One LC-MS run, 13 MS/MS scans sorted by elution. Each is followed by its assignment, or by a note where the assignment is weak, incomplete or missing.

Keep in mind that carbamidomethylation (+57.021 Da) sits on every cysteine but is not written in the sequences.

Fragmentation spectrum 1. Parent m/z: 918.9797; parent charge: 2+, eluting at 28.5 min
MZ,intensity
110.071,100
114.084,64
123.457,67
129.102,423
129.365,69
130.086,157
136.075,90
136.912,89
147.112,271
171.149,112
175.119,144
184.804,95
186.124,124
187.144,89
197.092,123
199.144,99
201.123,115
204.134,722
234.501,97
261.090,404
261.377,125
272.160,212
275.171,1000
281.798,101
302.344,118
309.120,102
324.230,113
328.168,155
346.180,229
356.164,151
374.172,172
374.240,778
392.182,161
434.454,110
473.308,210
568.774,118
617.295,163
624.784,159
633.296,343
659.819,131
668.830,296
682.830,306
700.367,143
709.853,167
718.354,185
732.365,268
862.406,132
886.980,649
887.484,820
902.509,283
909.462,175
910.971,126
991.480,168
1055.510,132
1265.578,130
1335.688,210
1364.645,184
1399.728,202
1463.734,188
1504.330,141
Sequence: [Acetyl]-MSIKDNNKYEVVVAGK
Probability: 0.50
Precursor neutral mass: 1835.945 Da
Fragment matches: 129.102 y1-H2O | 130.086 y1-NH3 | 136.075 Y immonium | 147.112 y1 | 171.149 VV-CO internal | 186.124 y2-H2O | 199.144 VV internal | 201.123 SI internal | 204.134 y2 | 261.090 b2 | 275.171 y3 | 346.180 a3 | 356.164 b3-H2O | 374.172 b3 | 374.240 y4 | 392.182 YEV internal | 473.308 y5 | 568.774 b9(2+) | 617.295 b5 | 624.784 b10-NH3(2+) | 633.296 b10(2+) | 682.830 b11(2+) | 732.365 b12(2+) | 1265.578 b10 | 1335.688 y12 | 1364.645 b11 | 1463.734 b12

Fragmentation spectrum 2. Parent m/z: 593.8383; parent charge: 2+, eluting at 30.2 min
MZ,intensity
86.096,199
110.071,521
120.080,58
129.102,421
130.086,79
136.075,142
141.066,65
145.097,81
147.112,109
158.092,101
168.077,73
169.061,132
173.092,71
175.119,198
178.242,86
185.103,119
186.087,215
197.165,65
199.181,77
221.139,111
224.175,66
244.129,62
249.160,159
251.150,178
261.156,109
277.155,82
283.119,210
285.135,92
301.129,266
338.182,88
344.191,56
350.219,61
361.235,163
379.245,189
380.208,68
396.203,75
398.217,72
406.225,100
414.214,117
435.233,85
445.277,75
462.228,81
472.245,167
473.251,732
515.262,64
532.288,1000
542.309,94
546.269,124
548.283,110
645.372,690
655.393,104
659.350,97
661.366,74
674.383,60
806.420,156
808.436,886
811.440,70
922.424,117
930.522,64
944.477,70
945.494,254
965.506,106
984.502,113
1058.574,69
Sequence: unknown
Precursor neutral mass: 1185.662 Da

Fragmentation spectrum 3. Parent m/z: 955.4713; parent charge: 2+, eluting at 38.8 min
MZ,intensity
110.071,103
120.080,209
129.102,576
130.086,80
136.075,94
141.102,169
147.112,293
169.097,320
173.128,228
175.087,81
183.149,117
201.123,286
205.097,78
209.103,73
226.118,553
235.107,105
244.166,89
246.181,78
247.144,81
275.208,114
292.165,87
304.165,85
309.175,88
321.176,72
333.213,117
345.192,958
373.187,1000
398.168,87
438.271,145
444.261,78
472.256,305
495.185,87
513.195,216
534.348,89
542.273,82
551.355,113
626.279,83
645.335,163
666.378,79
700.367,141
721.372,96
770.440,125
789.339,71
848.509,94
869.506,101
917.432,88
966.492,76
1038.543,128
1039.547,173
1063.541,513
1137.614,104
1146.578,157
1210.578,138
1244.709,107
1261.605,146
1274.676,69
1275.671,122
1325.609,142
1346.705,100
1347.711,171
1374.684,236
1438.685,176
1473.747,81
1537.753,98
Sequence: [Delta:H(2)C(2)]-AAGFVLDM[Oxidation]PGNEDIYKK
Probability: 0.90
Bonds covered: 13 of 16 | Precursor neutral mass: 1908.928 Da | Stretches of unproven order: A1-A2, G10-E12
Fragment matches: 120.080 F immonium | 129.102 y1-H2O | 130.086 y1-NH3 | 136.075 Y immonium | 141.102 a2 | 147.112 y1 | 169.097 b2 | 205.097 GF internal | 226.118 b3 | 247.144 FV internal | 275.208 y2 | 292.165 YK internal | 304.165 GFV internal | 345.192 a4 | 373.187 b4 | 398.168 PGNE internal | 438.271 y3 | 444.261 a5 | 472.256 b5 | 513.195 PGNED internal | 551.355 y4 | 626.279 PGNEDI internal | 666.378 y5 | 700.367 b7 | 966.492 y8 | 1063.541 y9 | 1146.578 y10-CH4SO | 1210.578 y10 | 1261.605 y11-CH4SO | 1325.609 y11 | 1374.684 y12-CH4SO | 1438.685 y12 | 1537.753 y13

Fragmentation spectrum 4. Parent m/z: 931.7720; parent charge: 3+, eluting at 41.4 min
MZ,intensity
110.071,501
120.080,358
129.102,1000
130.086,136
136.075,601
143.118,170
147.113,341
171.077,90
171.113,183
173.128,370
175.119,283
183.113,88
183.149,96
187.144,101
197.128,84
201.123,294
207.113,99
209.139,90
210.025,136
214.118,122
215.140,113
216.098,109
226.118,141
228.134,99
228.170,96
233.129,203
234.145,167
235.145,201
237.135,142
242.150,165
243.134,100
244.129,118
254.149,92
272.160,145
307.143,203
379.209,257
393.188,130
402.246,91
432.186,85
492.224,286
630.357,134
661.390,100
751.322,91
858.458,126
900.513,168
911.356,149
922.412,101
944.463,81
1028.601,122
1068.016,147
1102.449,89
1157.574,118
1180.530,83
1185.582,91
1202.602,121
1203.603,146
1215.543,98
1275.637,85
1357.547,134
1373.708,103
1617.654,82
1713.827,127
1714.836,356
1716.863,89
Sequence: TVAVKLDLTSM[Oxidation]PYGNFQCCVGQCK as its M+1 isotope
Probability: 0.90
Bonds covered: 10 of 23 | Precursor neutral mass: 2792.294 Da (M+1 peak) | Stretches of unproven order: T1-V2, V4-S10, P12-Y13, G14-Q17, C19-V20, G21-Q22
Fragment matches: 120.080 F immonium | 129.102 y1-H2O | 130.086 y1-NH3 | 136.075 Y immonium | 147.113 y1 | 173.128 a2 | 183.113 b2-H2O | 201.123 b2 | 254.149 b3-H2O | 272.160 b3 | 307.143 y2 | 432.186 PYGN internal | 492.224 y4 | 751.322 y6 | 911.356 y7 | 1028.601 b10 | 1357.547 y11 | 1617.654 y13

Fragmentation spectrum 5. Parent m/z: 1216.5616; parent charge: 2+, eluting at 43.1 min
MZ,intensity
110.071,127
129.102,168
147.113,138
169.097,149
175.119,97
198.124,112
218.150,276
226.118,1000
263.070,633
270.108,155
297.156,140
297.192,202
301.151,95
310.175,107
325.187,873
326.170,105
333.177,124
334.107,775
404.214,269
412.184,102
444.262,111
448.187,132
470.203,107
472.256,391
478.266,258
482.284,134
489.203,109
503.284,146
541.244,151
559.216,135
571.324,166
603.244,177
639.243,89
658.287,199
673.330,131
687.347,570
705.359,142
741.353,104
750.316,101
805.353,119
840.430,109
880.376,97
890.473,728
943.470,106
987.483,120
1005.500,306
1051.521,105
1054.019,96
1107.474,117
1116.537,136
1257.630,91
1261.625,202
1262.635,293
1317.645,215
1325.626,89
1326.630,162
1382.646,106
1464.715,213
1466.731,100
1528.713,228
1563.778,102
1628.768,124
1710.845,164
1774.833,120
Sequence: M[Oxidation]DAPQEFVFTMQN[Deamidated]GKWVADAK as its M+2 isotope
Probability: 0.70
Not ruled out: M[Oxidation]DAPQEFVFTMQ[Deamidated]NGKWVADAK as its M+2 isotope, 0.10
Precursor neutral mass: 2431.109 Da (M+2 peak)
Fragment matches for the leading candidate: 129.102 y1-H2O | 147.113 y1 | 218.150 y2 | 263.070 b2 | 270.108 b3-CH4SO | 333.177 y3 | 334.107 b3 | 404.214 y4 | 503.284 y5 | 559.216 b5

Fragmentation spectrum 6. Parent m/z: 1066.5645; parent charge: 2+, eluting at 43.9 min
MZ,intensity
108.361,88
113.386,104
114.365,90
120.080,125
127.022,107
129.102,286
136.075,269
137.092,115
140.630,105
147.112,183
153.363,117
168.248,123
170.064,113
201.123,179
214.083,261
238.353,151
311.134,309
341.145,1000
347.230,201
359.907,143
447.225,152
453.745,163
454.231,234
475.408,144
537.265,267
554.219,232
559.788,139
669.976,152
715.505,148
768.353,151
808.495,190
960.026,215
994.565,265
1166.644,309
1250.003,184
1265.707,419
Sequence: [Formyl]-GQPAGDLTVVTAADGKTVYLK
Probability: 0.40
Precursor neutral mass: 2131.114 Da
Fragment matches: 129.102 y1-H2O | 136.075 Y immonium | 147.112 y1 | 214.083 b2 | 311.134 b3 | 341.145 PAGD internal | 454.231 PAGDL internal | 554.219 b6 | 768.353 b8 | 808.495 y7 | 960.026 y19(2+) | 994.565 y9 | 1166.644 y11 | 1265.707 y12

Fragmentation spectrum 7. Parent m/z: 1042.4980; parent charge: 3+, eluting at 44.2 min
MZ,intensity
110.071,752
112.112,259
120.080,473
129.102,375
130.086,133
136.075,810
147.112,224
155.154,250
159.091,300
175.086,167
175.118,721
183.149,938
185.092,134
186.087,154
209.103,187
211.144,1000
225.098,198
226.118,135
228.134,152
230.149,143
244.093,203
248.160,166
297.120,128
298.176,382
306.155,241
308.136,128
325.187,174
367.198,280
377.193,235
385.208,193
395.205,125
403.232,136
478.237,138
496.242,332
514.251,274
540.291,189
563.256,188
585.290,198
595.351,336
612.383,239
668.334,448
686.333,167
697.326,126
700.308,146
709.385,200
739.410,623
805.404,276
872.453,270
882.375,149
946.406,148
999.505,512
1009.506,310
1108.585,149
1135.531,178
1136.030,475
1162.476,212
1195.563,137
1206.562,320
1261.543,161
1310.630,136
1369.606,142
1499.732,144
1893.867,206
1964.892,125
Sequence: [Delta:H(2)C(2)]-IASSEATAVPAHAGESYFSDVHYNSFITK
Probability: 0.90
Bonds covered: 17 of 28 | Precursor neutral mass: 3124.472 Da | Stretches of unproven order: I1-A2, A8-V9, P10-H12, G14-F18, S19-D20, S25-I27
Fragment matches: 110.071 H immonium | 112.112 a1 | 120.080 F immonium | 129.102 y1-H2O | 130.086 y1-NH3 | 136.075 Y immonium | 147.112 y1 | 183.149 a2 | 209.103 AH internal | 211.144 b2 | 230.149 y2-H2O | 248.160 y2 | 298.176 b3 | 306.155 PAH internal | 367.198 b4-H2O | 377.193 PAHA internal | 385.208 b4 | 496.242 b5-H2O | 514.251 b5 | 563.256 PAHAGE internal | 585.290 b6 | 595.351 y5 | 668.334 b7-H2O | 686.333 b7 | 709.385 y6 | 872.453 y7 | 1009.506 y8 | 1108.585 y9 | 1135.531 y20(2+) | 1136.030 y20(2+) isotope | 1206.562 y10-NH3 | 1310.630 y11 | 1893.867 y16 | 1964.892 y17

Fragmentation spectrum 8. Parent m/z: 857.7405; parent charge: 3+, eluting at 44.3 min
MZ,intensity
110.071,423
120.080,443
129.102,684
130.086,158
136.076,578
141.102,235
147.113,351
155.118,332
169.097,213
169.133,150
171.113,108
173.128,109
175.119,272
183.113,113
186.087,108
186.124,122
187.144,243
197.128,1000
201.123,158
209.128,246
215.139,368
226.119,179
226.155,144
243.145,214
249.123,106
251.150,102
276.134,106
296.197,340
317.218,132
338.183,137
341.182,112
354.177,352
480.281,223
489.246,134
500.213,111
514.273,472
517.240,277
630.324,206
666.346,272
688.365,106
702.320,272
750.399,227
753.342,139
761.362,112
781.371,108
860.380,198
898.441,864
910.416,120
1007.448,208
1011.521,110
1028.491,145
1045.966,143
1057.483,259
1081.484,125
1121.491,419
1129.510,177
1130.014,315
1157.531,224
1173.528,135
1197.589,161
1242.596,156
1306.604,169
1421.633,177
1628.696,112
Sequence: [Delta:H(2)C(2)]-AKDFSLFTDVDGKNFTYEEYR
Probability: 0.75
Precursor neutral mass: 2570.200 Da
Fragment matches: 120.080 F immonium | 136.076 Y immonium | 175.119 y1 | 209.128 b2-NH3 | 226.155 b2 | 338.183 y2 | 341.182 b3 | 688.365 b6 | 702.320 y11-H2O(2+) | 860.380 y6 | 1007.448 y7 | 1121.491 y8 | 1173.528 y19(2+) | 1306.604 y10 | 1421.633 y11

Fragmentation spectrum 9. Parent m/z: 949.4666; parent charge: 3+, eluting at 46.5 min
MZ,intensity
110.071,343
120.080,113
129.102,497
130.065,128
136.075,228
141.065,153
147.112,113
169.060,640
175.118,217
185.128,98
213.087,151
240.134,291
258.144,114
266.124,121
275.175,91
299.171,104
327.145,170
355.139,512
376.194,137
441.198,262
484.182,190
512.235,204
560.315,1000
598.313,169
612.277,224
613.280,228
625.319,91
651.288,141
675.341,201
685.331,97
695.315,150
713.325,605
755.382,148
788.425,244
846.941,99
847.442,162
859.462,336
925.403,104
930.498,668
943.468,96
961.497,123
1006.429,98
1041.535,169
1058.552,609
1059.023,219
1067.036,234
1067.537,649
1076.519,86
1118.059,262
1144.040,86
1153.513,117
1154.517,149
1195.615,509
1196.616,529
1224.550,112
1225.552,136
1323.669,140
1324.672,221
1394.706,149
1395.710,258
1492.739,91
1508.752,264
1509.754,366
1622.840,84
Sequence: not identified
Precursor neutral mass: 2845.378 Da

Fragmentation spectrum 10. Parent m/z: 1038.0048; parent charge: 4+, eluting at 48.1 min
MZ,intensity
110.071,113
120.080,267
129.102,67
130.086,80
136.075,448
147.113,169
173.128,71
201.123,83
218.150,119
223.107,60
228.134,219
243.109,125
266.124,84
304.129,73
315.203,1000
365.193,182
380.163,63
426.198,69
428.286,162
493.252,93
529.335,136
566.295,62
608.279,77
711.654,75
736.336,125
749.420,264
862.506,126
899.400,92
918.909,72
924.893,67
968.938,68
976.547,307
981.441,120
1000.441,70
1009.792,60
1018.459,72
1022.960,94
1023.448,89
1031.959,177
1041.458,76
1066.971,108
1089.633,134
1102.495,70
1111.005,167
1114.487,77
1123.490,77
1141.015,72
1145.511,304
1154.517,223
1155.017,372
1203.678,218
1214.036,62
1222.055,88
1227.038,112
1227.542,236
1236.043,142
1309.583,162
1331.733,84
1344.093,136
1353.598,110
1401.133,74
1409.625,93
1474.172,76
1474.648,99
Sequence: VQHQDQYTNASSDRW[Dioxidation]LTSASYFSLQNINLGYTLPAK
Probability: 0.80
Precursor neutral mass: 4147.990 Da
Fragment matches: 110.071 H immonium | 120.080 F immonium | 129.102 y1-H2O | 130.086 y1-NH3 | 136.075 Y immonium | 147.113 y1 | 201.123 y2-NH3 | 218.150 y2 | 228.134 b2 | 243.109 QN internal | 266.124 QH internal | 315.203 y3 | 365.193 b3 | 428.286 y4 | 493.252 b4 | 529.335 y5 | 608.279 b5 | 736.336 b6 | 749.420 y7 | 862.506 y8 | 899.400 b7 | 924.893 b15(2+) | 976.547 y9 | 981.441 b16(2+) | 1000.441 b8 | 1022.960 b17-H2O(2+) | 1023.448 b17-NH3(2+) | 1031.959 b17(2+) | 1066.971 b18-NH3(2+) | 1089.633 y10 | 1102.495 b19-NH3(2+) | 1111.005 b19(2+) | 1114.487 b9 | 1145.511 b20-H2O(2+) | 1154.517 b20(2+) | 1155.017 b20(2+) isotope | 1203.678 y11 | 1227.038 b21-H2O(2+) | 1227.542 b21-NH3(2+) | 1236.043 b21(2+) | 1309.583 b22(2+) | 1331.733 y12 | 1344.093 b23-H2O(2+) | 1401.133 b24-NH3(2+) | 1409.625 b24(2+)

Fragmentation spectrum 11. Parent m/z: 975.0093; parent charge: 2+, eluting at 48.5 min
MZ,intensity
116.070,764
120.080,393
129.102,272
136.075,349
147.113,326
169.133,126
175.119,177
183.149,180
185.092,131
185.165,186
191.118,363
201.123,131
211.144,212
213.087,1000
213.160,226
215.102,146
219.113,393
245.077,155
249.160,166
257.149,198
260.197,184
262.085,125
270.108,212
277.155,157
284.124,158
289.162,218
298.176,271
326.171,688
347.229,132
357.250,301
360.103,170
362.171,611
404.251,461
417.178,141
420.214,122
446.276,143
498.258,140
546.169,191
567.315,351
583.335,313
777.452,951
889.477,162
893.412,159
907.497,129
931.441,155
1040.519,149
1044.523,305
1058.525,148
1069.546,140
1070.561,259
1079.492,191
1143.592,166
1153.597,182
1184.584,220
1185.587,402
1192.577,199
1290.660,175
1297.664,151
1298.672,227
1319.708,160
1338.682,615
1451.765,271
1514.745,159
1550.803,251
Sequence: ATPDIIGQLDDNIHWIK
Probability: 0.90
Bonds covered: 8 of 16 | Precursor neutral mass: 1948.004 Da | Peptide ends: one end was not made by the enzyme | Stretches of unproven order: A1-I5, G7-Q8, D10-I13
Fragment matches: 129.102 y1-H2O | 147.113 y1 | 260.197 y2 | 446.276 y3 | 498.258 b5 | 583.335 y4 | 1040.519 y8 | 1153.597 y9 | 1338.682 y11 | 1451.765 y12

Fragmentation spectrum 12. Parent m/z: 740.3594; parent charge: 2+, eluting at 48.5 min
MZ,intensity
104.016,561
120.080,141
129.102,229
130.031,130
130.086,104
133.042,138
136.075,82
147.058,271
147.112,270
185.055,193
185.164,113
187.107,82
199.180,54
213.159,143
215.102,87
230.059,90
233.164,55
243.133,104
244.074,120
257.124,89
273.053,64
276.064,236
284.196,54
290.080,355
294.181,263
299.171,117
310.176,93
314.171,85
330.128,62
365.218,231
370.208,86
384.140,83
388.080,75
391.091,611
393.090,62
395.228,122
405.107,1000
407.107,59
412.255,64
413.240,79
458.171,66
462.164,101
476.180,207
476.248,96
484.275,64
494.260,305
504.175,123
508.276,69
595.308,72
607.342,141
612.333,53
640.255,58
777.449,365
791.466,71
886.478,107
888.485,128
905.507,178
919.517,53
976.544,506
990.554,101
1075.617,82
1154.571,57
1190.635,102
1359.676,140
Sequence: unidentified
Precursor neutral mass: 1478.704 Da

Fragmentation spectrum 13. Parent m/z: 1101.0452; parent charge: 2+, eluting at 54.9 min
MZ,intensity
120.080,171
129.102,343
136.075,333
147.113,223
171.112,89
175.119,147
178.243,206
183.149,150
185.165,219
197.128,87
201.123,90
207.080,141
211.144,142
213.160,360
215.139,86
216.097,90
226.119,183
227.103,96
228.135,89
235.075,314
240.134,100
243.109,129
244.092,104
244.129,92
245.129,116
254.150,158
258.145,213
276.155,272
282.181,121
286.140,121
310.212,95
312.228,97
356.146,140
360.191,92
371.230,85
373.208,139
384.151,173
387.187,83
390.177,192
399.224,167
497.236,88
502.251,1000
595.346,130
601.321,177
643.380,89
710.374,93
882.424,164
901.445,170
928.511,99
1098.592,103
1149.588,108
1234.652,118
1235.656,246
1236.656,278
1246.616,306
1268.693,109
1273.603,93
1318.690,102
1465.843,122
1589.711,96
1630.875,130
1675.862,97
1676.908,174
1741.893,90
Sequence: VIVADLGCVLYDGDDSFTIK as its M+1 isotope
Probability: 0.90
Bonds covered: 8 of 19 | Precursor neutral mass: 2200.076 Da (M+1 peak) | Stretches of unproven order: V1-I2, A4-L6, G7-V9, L10-D12, G13-D14, S16-I19
Fragment matches: 120.080 F immonium | 129.102 y1-H2O | 136.075 Y immonium | 147.113 y1 | 185.165 a2 | 213.160 b2 | 312.228 b3 | 595.346 y5 | 710.374 y6 | 882.424 y8 | 1273.603 y11 | 1318.690 b12 | 1589.711 y14

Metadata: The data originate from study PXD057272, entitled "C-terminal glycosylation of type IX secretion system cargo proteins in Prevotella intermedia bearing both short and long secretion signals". Material from Prevotella intermedia ATCC 25611 = DSM 20706 was analysed. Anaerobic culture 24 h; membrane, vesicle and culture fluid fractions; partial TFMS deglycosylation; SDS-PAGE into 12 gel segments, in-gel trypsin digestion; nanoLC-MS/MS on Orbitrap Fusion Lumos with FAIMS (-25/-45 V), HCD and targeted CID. Proteolysis: trypsin. Acquired on Orbitrap Fusion Lumos.